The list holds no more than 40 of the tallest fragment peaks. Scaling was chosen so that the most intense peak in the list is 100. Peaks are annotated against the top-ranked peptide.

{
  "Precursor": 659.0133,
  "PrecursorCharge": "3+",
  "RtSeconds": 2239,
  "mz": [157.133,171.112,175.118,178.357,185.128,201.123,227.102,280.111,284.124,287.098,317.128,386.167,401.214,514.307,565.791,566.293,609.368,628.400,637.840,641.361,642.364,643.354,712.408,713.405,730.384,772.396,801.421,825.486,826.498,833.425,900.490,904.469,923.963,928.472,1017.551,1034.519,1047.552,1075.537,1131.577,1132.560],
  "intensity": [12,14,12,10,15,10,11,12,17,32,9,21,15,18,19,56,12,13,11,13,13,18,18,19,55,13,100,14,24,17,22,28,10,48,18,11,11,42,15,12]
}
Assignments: 157.133 is int. AI-CO; 171.112 is int. VA; 185.128 is int. AI; 401.214 is y7++; 514.307 is y4; 643.354 is y5; 730.384 is y6; 801.421 is y7; 900.490 is y8; 923.963 is y17++; 928.472 is b9; 1047.552 is y9; 1075.537 is b10
Interpretation: KTAIQAAEDFVASENRPK, 90%
PTMs: none
Theoretical neutral mass: 1974.0171 Da
Precursor mass error: +0.5 ppm
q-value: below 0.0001

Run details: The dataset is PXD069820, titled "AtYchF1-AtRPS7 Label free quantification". The sample originates from Arabidopsis thaliana. Recorded for this sample: material: whole seedlings; time: 11 days old. The proteins underwent trypsin digestion. Mass spectrometer Orbitrap Fusion Lumos, fragmentation HCD.